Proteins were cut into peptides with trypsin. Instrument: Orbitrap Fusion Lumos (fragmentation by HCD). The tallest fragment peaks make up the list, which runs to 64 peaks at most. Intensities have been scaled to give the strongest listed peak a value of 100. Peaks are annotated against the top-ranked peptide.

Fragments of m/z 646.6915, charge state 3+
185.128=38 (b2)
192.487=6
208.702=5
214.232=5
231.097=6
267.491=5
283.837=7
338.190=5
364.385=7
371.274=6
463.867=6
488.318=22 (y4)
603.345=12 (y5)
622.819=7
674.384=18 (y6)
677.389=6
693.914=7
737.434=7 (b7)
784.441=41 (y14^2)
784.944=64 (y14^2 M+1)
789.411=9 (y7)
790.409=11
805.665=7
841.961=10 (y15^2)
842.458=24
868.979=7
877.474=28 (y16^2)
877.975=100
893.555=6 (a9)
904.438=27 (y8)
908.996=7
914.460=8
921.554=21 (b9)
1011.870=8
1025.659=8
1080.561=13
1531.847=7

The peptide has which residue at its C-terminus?
R (arginine).

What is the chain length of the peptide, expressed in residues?
It has 18 residues.

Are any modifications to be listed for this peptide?
Nope.

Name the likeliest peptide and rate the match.
ALADIRPIAIDDADSIIR
Chance of being right: 0.99

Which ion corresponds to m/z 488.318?
Assignment for m/z 488.318: y4, i.e. the last 4 residues (SIIR), charge 1+.

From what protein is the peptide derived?
homocitrate synthase (CTHT_0044760, G0S969, Chaetomium thermophilum), residues 387 to 404.

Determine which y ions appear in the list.
y4, y5, y6, y7, y8, y14, y15 and y16.

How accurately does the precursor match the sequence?
The calculated m/z equals 646.6933; accordingly, the error equals -2.8 ppm.